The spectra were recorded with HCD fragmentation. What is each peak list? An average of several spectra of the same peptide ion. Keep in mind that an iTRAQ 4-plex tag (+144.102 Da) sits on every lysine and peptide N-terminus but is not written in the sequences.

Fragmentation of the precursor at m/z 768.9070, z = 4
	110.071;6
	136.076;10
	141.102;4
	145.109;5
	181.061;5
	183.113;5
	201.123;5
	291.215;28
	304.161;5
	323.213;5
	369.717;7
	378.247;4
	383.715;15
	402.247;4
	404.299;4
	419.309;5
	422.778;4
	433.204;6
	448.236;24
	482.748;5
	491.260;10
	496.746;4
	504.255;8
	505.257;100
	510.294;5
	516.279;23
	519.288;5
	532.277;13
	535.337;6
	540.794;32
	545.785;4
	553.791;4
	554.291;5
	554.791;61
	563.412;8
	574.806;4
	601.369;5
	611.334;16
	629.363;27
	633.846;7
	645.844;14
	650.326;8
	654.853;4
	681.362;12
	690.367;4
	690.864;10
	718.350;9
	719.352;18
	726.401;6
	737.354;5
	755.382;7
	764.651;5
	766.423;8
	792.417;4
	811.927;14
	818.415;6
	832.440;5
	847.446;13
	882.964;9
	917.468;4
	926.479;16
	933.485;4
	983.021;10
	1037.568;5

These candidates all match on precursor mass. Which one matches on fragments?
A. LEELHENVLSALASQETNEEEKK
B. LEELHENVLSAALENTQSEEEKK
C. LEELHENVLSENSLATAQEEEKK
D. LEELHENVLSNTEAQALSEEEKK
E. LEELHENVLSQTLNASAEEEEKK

B = LEELHENVLSAALENTQSEEEKK. Totals of matched b and y ions: 17 for A, 22 for B, 16 for C, 16 for D and 14 for E.

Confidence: confident
Marked peaks: imm H 110.071, tag ion 145.109, int. LS-H2O 183.113, int. LS 201.123, y1 291.215, b5++ 383.715, y4-H2O++ 402.247, b6++ 448.236, b7-NH3++ 496.746, b7++ 505.257, b3 516.279, y6++ 519.288, b8-H2O++ 545.785, b8++ 554.791, y2 563.412, y7-NH3++ 574.806, a4 601.369, b9++ 611.334, b4 629.363, y8++ 633.846, b10-H2O++ 645.844, b10++ 654.853, b11-H2O++ 681.362, b11++ 690.367, y9++ 690.864, y10++ 755.382, prec-NH3++++ 764.651, b5 766.423, y11++ 811.927, y12++ 847.446, y13++ 882.964, y14-H2O++ 917.468, y14++ 926.479, y15++ 983.021, y6 1037.568